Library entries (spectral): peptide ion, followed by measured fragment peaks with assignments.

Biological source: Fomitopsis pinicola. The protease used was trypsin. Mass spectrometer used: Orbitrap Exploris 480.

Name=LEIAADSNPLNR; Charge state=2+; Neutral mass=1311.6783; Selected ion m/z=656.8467
- 129.1027 97
- 175.1190 69 (y1)
- 185.1284 128 (internal IA)
- 187.1434 94
- 215.1386 378 (a2)
- 226.5445 999
- 226.5748 99
- 243.1338 705 (b2)
- 252.4317 61
- 289.1609 60 (y2)
- 290.3316 72
- 356.2165 51 (b3)
- 499.2998 180 (y4)
- 700.3734 243 (y6)
- 701.3668 86
- 815.4005 357 (y7)
- 886.4377 524 (y8)
- 957.4748 706 (y9)
- 1070.5601 257 (y10)
How sure: 99%

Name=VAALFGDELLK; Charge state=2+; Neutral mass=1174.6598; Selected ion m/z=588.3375
- 120.0808 119 (imm F)
- 130.0662 46
- 130.0866 47 (y1-17)
- 136.0757 136
- 143.1176 269 (a2)
- 147.1127 66 (y1)
- 152.6951 37
- 157.1336 112
- 171.1125 480 (b2)
- 175.1189 109
- 194.6756 36
- 197.1272 55
- 201.1233 536
- 226.5505 999
- 227.1734 41
- 229.1172 204
- 232.1113 46
- 235.1440 85
- 242.1499 452 (b3)
- 258.1087 54
- 260.1961 59 (y2)
- 263.1371 37
- 267.5214 39
- 302.0976 46 (internal GDE)
- 303.1781 52
- 327.2408 44
- 357.1770 199
- 415.1820 57 (internal GDEL)
- 465.2676 126
- 476.2551 48
- 502.3296 108 (y4)
- 562.2417 50
- 577.3110 79
- 674.3687 222 (y6)
- 675.3609 90
- 688.4369 349
- 690.3913 107
- 691.4066 48
- 765.3883 47
- 803.4745 53
- 819.4763 394
- 821.4426 414 (y7)
- 930.5103 71
- 931.5021 45
- 934.5210 144 (y8)
- 947.5411 113
- 948.5273 74
- 1005.5615 158 (y9)
- 1077.6003 83
- 1148.3201 42
How sure: 99%

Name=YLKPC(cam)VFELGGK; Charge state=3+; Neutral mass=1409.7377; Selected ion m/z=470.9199
- 120.0804 291 (imm F)
- 129.1021 659 (y1-18)
- 130.0859 64 (y1-17)
- 136.0755 999 (imm Y)
- 147.0440 65
- 147.1129 89 (y1)
- 155.1180 69
- 157.1328 30
- 169.0979 23
- 175.1193 27
- 185.1284 50
- 186.1236 58 (y2-18)
- 199.1783 30
- 203.1209 40
- 204.1334 73 (y2)
- 226.5313 199
- 226.5629 392
- 230.0951 42 (internal PC(cam)-28)
- 231.1171 44
- 242.1853 40 (internal LK)
- 249.1265 34
- 249.1585 185 (a2)
- 258.0907 89 (internal PC(cam))
- 261.1558 230 (y3)
- 277.1183 50 (internal FE)
- 277.1576 34 (b2)
- 298.2106 24
- 317.6728 31
- 321.7009 26
- 331.6691 23 (b5^2)
- 344.2038 25
- 357.1598 71 (internal PC(cam)V)
- 367.2064 35
- 374.2383 163 (y4)
- 443.2000 35
- 457.2560 46
- 485.2718 62 (b4-17)
- 503.2825 132 (y5)
- 503.7533 188 (y9^2)
- 534.3152 40
- 558.8008 30 (y10-18^2)
- 567.8040 103 (y10^2)
- 585.2971 112
- 633.2786 26
- 650.3507 168 (y6)
- 662.3264 59 (b5)
- 746.3486 31 (internal PC(cam)VFEL)
- 749.4199 57 (y7)
- 761.3946 52 (b6)
- 762.3866 25
- 770.4106 72
- 884.5009 37
- 909.4524 81 (y8)
- 1006.5018 251 (y9)
- 1255.3914 22
How sure: 99%

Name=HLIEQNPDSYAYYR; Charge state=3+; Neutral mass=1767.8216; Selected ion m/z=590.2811
- 120.0812 298
- 129.1019 279
- 136.0757 450 (imm Y)
- 174.5185 172
- 175.1191 271 (y1)
- 187.4135 123
- 203.1177 221
- 213.0862 305
- 226.5363 999
- 226.5687 659
- 251.1504 300 (b2)
- 266.2171 153
- 351.7243 133
- 364.2345 161 (b3)
- 572.2831 197 (y4)
- 735.3673 327
- 779.4114 171
- 822.3763 372 (y6)
- 894.4297 340
- 937.4095 236 (y7)
- 1034.4520 305 (y8)
- 1041.5104 249
- 1601.9722 180
How sure: 99%